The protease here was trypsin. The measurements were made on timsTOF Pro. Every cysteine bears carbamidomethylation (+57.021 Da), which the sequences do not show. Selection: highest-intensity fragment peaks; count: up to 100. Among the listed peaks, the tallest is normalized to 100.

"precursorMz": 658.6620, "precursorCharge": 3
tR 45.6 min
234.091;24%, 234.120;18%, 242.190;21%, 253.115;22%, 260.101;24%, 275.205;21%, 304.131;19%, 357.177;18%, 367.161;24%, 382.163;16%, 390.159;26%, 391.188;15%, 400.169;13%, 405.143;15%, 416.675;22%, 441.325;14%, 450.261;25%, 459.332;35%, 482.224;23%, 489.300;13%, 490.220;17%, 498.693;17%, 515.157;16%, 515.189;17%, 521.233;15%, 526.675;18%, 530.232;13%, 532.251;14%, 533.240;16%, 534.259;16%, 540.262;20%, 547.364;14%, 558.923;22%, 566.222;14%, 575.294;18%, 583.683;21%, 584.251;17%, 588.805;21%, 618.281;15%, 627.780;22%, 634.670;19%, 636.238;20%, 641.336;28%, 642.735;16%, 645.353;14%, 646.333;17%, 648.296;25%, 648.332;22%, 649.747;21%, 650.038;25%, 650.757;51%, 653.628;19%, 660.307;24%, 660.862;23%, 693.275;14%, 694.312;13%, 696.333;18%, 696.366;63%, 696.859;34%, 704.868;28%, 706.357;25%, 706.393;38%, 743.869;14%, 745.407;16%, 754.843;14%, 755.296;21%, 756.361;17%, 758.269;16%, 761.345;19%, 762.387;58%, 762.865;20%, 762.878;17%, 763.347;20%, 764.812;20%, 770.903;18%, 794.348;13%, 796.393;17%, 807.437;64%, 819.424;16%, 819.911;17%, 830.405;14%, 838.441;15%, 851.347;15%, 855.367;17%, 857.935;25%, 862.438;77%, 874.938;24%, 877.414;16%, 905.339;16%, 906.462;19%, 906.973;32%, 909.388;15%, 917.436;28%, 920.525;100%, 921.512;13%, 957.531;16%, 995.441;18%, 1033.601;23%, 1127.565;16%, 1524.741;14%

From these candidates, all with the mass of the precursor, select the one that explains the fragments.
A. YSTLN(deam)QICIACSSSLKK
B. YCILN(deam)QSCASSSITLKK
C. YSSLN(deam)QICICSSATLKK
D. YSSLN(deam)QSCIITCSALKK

D. Matched b and y fragment ions: 2 for A, 1 for B, 5 for C and 10 for D.

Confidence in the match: 90%
Other candidates: YSSLNQ(deam)SCIITCSALKK 5%
Ion assignments, assuming the first:
275.205 y2
357.177 LN(deam)Q internal
459.332 y4
575.294 y15 3+
588.805 y10-NH3 2+
694.312 b6
696.366 y12-NH3 2+
704.868 y12 2+
706.393 y6
762.387 y13 2+
807.437 y7
862.438 y15 2+
920.525 y8
1033.601 y9